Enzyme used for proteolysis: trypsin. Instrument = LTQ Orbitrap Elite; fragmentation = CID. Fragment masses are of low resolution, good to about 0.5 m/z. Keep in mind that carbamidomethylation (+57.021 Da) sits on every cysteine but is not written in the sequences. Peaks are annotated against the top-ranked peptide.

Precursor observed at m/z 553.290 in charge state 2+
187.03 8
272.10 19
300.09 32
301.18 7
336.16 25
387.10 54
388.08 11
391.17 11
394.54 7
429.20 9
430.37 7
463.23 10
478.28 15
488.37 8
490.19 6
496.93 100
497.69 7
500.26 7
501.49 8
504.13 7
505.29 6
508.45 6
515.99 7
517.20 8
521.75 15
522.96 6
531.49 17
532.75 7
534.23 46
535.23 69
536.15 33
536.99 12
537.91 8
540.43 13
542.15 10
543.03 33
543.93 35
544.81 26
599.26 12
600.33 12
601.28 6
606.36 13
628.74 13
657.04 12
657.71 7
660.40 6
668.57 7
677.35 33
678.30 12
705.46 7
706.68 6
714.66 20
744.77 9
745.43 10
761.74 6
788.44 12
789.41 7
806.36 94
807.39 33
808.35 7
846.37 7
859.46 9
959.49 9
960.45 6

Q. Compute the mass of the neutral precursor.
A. 1104.565 Da. Working: subtract the proton mass 1.00728 from the m/z, then multiply by 2.

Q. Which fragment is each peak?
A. 478.28 -> y4 | 606.36 -> y5 +K | 677.35 -> y6 +A | 806.36 -> y7 +E | 496.93 -> y8 2+ +W | 300.09 -> b2 +LW | 429.20 -> b3 +E | 500.26 -> b4 +A | 959.49 -> b8 | 660.40 -> y6-NH3 | 788.44 -> y7-H2O | 272.10 -> a2 | 543.93 -> precursor-H2O 2+ | 678.30 -> y6 iso1 | 807.39 -> y7 iso1 | 960.45 -> b8 iso1

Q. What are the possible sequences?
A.
1) LWEAKMAEK	99%

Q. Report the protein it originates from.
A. Methylcytosine dioxygenase TET2 (TET2, Q6N021), residues 1916 to 1924.